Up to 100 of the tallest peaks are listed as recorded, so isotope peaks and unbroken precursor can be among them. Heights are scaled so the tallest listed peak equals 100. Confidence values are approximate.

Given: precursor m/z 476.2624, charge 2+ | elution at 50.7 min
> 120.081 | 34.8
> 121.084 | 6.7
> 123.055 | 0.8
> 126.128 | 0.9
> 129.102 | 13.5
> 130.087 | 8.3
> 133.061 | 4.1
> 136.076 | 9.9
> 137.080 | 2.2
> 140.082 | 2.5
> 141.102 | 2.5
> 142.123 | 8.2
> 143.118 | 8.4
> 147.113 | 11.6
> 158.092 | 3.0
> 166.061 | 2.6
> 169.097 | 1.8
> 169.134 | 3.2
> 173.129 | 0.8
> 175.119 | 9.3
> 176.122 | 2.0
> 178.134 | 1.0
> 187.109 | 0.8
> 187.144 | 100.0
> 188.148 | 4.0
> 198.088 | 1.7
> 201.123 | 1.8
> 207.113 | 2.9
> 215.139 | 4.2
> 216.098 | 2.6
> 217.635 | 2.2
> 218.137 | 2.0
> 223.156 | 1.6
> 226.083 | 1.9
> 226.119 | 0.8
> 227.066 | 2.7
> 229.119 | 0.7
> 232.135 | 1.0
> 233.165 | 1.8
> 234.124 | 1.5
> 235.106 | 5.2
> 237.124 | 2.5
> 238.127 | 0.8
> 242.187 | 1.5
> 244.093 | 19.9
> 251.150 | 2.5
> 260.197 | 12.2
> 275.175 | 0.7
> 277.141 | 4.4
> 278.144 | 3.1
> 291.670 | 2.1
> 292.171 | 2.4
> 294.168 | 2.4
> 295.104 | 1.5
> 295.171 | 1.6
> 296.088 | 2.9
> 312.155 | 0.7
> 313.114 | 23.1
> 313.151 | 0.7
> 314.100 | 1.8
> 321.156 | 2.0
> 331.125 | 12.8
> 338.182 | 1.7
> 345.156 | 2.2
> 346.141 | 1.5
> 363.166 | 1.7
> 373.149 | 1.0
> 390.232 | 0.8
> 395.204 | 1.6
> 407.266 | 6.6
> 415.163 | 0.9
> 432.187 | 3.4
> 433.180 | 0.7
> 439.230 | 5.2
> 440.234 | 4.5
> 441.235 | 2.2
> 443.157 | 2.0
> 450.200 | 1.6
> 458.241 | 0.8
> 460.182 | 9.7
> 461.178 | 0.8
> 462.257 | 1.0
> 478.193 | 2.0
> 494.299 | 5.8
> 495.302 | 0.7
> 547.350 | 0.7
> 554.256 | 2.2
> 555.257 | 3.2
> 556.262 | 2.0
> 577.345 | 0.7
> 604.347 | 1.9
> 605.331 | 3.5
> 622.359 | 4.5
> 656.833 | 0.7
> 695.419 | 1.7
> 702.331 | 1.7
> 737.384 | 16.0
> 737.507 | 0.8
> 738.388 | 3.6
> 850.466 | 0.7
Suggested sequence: TIDQSFLK
Posterior probability: 0.99
Mods: none
Theoretical neutral mass: 950.5073 Da
Precursor mass error: +3.1 ppm
Matched intensity: 66%
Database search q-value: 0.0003
Source protein: Adenosine/AMP deaminase family protein (TDE_0188, Q73RA3)
Species: Treponema denticola
Neutral mass: 950.510 Da
Order not shown by the fragments: none
Fragment matches: a2 187.144 | imm F 120.081 | internal DQS-H2O 313.114 | internal DQ 244.093 | y6 737.384 | y1-H2O 129.102 | internal DQS 331.125 | y2 260.197 | y1 147.113 | y1-NH3 130.087 | imm F iso1 121.084 | y3 407.266 | y4 494.299 | internal SF 235.106 | y5 622.359 | b2 215.139 | a2 iso1 188.148 | y6 iso1 738.388 | y5-NH3 605.331 | internal SF-CO 207.113 | internal QS 216.098 | internal QSF-H2O 345.156 | internal DQSF 478.193 | y5-H2O 604.347 | internal ID-CO 201.123 | internal QS-H2O 198.088 | internal QSF 363.166 | y2-H2O 242.187 | internal ID 229.119 | y7 850.466 | b3-H2O 312.155 | y4 iso1 495.302

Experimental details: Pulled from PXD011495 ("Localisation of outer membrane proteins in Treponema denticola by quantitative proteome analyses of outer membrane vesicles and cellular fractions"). The sample was obtained from Treponema denticola ATCC 35405. For digestion, trypsin was used. The fragmentation method was HCD, and the measurements were made on Q Exactive.